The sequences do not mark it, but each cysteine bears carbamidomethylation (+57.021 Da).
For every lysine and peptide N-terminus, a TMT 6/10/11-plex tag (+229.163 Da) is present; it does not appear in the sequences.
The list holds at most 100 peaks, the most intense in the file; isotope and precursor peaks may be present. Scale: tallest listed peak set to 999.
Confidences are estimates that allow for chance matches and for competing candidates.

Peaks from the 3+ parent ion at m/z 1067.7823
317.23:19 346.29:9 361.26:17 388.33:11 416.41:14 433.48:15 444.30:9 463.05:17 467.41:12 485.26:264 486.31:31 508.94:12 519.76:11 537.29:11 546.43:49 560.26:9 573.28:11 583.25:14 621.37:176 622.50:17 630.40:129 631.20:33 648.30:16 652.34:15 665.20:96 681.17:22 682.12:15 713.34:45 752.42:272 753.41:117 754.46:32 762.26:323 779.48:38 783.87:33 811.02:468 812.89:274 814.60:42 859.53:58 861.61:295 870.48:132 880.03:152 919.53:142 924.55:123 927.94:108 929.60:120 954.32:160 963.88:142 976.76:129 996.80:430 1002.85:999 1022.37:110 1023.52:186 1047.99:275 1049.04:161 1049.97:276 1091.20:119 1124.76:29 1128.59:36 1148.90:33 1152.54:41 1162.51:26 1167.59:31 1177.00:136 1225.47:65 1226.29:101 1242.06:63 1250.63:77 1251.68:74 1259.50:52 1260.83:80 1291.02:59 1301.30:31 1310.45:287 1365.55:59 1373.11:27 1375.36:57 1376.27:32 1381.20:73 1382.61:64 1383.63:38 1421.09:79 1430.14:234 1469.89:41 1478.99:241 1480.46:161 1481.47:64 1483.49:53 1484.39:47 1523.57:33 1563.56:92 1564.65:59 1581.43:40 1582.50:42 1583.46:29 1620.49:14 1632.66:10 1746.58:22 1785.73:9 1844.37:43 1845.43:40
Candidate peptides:
1) SVS[+79.9663]PVQDLDDDTPPS[+79.9663]PAHSDMPYDAR	confident, 98%
Mods: phosphorylation on S3 and phosphorylation on S15
Precursor mass error: +0.0 ppm
Explained intensity: 47%
Bond coverage: 18 of 25
Taxon: Homo sapiens
Neutral mass: 3200.325 Da
Order taken from the database: P4-V5, Q6-D7, L8-D9, P14-S15, S19-D20, P22-Y23, A25-R26
Assignments:
317.23	b(1)
485.26	b(3)-H3PO4
486.31	b(3)-H3PO4 isotope
546.43	y(9)++
583.25	b(3)
621.37	y(5)
622.50	y(5) isotope
630.40	y(11)++
713.34	y(13)-H3PO4++
752.42	y(6)
753.41	y(6) isotope
762.26	y(13)++
779.48	b(5)
811.02	y(14)++
861.61	y(15)++
924.55	b(7)-H3PO4
929.60	y(24)+++
954.32	y(8)
976.76	y(17)++
1022.37	b(7)
1124.76	b(18)++
1152.54	b(9)-H3PO4
1162.51	y(10)
1177.00	b(20)-H3PO4++
1225.47	b(20)++
1242.06	b(21)-H3PO4++
1250.63	b(9)
1251.68	b(9) isotope
1259.50	y(11)
1310.45	y(23)++
1365.55	b(10)
1382.61	b(11)-H3PO4
1383.63	b(11)-H3PO4 isotope
1421.09	b(23)++
1478.99	b(24)++
1480.46	b(11)
1481.47	b(11) isotope
1523.57	y(13)
1563.56	b(12)-H2O

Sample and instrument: Sample species: Homo sapiens. The digest was prepared with trypsin. MS instrument: Orbitrap Fusion Lumos. Fragment tolerance: 0.5 m/z.